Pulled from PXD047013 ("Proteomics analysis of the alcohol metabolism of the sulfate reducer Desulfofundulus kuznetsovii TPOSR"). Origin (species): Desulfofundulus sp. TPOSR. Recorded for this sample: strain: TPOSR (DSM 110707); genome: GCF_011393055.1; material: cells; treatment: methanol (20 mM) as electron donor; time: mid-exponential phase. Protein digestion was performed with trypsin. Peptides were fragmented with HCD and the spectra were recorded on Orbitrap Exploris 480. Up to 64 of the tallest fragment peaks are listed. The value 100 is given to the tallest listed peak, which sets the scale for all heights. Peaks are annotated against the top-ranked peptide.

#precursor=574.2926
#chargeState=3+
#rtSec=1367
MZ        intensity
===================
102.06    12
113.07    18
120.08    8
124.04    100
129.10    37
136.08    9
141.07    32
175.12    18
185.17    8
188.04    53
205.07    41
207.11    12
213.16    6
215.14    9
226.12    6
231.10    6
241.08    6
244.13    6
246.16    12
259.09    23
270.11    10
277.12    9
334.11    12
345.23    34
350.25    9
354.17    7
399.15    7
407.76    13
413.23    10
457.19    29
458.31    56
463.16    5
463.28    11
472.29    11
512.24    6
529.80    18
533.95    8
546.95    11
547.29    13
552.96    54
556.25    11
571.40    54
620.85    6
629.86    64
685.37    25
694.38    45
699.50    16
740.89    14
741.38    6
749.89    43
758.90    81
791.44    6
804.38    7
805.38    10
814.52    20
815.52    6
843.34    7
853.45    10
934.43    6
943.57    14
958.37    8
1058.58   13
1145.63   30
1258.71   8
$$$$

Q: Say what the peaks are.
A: 175.12 y1, 246.16 y2, 345.23 y3, 458.31 y4, 571.40 y5, 699.50 y6, 350.25 y6(2+), 814.52 y7, 407.76 y7(2+), 943.57 y8, 472.29 y8(2+), 1058.58 y9, 529.80 y9(2+), 1145.63 y10, 1258.71 y11, 629.86 y11(2+), 694.38 y12(2+), 758.90 y13(2+), 205.07 b2, 334.11 b3, 463.16 b4, 463.28 y8-H2O(2+), 620.85 y11-H2O(2+), 685.37 y12-H2O(2+), 749.89 y13-H2O(2+), 141.07 b2-CH4SO, 270.11 b3-CH4SO, 399.15 b4-CH4SO, 512.24 b5-CH4SO, 843.34 b8-CH4SO, 958.37 b9-CH4SO, 552.96 precursor-CH4SO(3+), 185.17 internal-IV-CO, 213.16 internal-IV, 231.10 internal-EE-CO, 241.08 internal-EE-H2O, 244.13 internal-DK, 259.09 internal-EE, 102.06 E immonium

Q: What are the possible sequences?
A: GM[+15.9949]EELSDEDKLIVAR
Assignment confidence: 90%

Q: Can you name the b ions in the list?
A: b2, b3 and b4.

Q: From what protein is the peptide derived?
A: ATP synthase subunit beta (atpD, A0A6N7IV67, Desulfofundulus thermobenzoicus), residues 381 to 395 (not unique: other genes encoding it, 1).